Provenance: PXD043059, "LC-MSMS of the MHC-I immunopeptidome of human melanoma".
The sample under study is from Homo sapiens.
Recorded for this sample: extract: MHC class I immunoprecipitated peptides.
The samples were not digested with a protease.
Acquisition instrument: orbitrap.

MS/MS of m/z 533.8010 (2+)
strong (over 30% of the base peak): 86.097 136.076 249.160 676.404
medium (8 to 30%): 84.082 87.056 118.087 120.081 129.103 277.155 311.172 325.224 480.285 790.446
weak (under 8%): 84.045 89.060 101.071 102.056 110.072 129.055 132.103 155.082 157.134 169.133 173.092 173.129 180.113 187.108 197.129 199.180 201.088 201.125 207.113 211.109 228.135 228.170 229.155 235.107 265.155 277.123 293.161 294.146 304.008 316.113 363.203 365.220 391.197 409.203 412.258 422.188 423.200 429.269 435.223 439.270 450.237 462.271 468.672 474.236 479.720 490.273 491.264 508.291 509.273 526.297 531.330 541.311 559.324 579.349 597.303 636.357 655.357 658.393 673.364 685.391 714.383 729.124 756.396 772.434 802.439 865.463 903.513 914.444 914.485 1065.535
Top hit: YLNPVKSFV
Estimated probability: 0.99
Formula: C52H79N11O13; Error: +1.5 ppm; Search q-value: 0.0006; Protein: Kinesin-like protein KIF13B (KIF13B, Q9NQT8); Location: 1450-1458; Organism: Homo sapiens; Observed mass: 1065.587 Da
Fragment matches:
mz,ion
118.09,y1+
265.16,y2+
480.29,y4+
579.35,y5+
676.40,y6+
790.45,y7+
277.16,b2+
391.20,b3+
802.44,b7+
462.27,y4-H2O+
658.39,y6-H2O+
772.43,y7-H2O+
249.16,a2+
363.20,a3+
169.13,internal PV-CO
197.13,internal PV
207.11,internal SF-CO
228.14,internal LN
228.17,internal VK
235.11,internal SF
311.17,internal NPV
325.22,internal PVK
412.26,internal PVKS
439.27,internal NPVK
559.32,internal PVKSF
84.08,imm K-NH3
86.10,imm L/I
87.06,imm N
120.08,imm F
136.08,imm Y